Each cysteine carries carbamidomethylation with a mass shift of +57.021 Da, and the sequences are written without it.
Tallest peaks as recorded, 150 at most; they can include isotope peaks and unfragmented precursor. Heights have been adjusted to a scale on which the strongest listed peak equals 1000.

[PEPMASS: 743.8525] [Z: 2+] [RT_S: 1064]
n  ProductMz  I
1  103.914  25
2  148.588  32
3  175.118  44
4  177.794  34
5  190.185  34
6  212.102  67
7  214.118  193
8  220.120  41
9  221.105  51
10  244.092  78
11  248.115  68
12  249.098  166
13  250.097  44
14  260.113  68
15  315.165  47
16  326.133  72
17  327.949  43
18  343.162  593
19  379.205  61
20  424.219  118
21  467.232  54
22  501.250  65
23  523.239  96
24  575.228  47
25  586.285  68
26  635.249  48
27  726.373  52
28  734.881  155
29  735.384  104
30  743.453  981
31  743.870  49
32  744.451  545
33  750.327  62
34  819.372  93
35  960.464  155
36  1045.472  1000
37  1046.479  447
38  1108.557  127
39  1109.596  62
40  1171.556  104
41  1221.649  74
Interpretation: VNEVPEALCENGR
Confidence: secure, 99%
Other possibilities: -
Chemical formula: C60H99N19O23S
Monoisotopic mass: 1485.6882 Da
Precursor error: +1.5 ppm
Cleavages seen: 6 of 12
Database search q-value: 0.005
Protein match: Beta-defensin 127 (DEFB127, Q9H1M4)
Location: 39-51
Species: Homo sapiens
Order not shown by the fragments: V1-N2, P5-E6, A7-L8, C9-G12
Labelled peaks: 175.118: y1; 635.249: y5; 819.372: y7; 1045.472: y9; 523.239: y9++; 214.118: b2; 343.162: b3; 326.133: b3-NH3; 424.219: b4-H2O; 315.165: a3; 244.092: NE internal; 1046.479: y9 13C

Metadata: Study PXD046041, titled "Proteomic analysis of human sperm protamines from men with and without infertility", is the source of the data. Organism of origin: Homo sapiens. Experimental condition: material: sperm; extract: acid-extracted protamines, gel bands of protamine 1 and 2. Peptides were produced with trypsin as the protease. Instrument | Orbitrap Fusion Lumos.